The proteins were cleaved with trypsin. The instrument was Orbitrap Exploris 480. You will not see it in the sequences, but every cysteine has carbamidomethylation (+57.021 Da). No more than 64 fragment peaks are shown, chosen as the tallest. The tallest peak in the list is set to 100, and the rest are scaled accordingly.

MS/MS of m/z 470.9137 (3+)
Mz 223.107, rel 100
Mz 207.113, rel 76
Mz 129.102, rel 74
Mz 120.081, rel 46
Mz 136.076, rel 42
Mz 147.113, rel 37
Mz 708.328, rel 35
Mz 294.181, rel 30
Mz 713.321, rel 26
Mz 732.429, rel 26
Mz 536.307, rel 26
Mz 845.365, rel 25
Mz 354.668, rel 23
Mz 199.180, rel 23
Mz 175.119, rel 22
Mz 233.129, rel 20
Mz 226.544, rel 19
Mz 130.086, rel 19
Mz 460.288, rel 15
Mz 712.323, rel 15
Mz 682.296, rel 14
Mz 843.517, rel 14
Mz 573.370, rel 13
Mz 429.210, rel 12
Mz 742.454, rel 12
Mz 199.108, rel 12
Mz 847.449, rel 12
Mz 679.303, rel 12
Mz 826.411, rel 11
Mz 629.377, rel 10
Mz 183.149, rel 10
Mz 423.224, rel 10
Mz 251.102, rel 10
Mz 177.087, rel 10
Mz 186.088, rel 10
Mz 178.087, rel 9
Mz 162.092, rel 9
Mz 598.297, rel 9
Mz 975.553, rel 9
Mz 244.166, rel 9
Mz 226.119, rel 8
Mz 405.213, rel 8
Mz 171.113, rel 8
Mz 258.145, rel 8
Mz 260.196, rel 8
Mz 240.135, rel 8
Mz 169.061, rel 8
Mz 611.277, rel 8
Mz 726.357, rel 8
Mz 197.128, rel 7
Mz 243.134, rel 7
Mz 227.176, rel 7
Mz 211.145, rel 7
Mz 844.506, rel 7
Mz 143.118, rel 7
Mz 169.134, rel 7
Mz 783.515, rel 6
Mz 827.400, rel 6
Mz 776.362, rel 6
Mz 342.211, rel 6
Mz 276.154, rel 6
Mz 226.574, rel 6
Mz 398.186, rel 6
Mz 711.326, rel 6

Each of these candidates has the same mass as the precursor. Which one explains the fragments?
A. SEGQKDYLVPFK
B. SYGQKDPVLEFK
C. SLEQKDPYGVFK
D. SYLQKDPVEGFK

Chosen: B (SYGQKDPVLEFK). b and y ions matched: 2 for A, 10 for B, 3 for C and 3 for D.

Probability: 0.99
Labelled peaks:
| m/z | ion |
|---|---|
| 120.081 | imm F |
| 129.102 | y(1)-H2O |
| 130.086 | y(1)-NH3 |
| 136.076 | imm Y |
| 147.113 | y(1) |
| 223.107 | a(2) |
| 251.102 | b(2) |
| 294.181 | y(2) |
| 405.213 | y(3)-H2O |
| 423.224 | y(3) |
| 429.210 | b(8)-H2O²⁺ |
| 536.307 | y(4) |
| 679.303 | b(6) |
| 732.429 | y(6) |
| 776.362 | b(7) |
| 847.449 | y(7) |
| 975.553 | y(8) |